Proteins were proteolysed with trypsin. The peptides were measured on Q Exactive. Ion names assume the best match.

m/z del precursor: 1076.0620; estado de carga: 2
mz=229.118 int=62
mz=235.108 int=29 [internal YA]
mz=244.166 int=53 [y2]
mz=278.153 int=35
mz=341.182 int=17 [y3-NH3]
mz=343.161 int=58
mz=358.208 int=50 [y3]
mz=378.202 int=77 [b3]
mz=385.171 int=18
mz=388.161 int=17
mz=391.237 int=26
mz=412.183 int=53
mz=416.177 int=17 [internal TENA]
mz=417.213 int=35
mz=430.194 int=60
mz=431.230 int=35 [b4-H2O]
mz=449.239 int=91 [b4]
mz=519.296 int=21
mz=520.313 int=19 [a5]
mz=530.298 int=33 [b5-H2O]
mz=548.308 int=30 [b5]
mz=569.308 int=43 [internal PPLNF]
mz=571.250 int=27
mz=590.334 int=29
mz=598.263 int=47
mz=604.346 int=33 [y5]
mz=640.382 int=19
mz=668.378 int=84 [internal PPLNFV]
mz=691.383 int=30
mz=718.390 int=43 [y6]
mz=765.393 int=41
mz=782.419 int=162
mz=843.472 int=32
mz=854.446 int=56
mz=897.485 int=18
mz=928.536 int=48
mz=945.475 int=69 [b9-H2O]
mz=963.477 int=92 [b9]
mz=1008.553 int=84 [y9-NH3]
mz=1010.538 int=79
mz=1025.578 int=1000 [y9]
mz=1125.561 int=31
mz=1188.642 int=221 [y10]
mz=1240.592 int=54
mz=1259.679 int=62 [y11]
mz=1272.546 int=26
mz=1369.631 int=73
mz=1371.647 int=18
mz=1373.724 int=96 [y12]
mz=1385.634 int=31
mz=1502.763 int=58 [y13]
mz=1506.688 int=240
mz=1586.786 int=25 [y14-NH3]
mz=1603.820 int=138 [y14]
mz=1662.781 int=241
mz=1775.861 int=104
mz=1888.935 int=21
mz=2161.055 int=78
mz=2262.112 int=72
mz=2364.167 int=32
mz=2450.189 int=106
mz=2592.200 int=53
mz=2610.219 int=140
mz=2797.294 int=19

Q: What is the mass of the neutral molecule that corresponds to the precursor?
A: 2150.109 Da, i.e. (m/z − 1.00728) × 2.

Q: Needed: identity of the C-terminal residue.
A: Lysine, i.e. K.

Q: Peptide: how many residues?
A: Residues: 19.

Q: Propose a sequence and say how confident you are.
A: TIYAVTENAYPPLNFVNPK (99%)

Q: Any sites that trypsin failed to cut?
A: Count: 0.

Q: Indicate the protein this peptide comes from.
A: ABC transporter, substrate-binding protein, family 3 (TPHV1_150011, A0A0B7GR98, Treponema phagedenis), residues 39 to 57.

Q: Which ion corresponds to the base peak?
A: The m/z 1025.578 peak is y9, meaning the last 9 residues (PPLNFVNPK), charge 1+.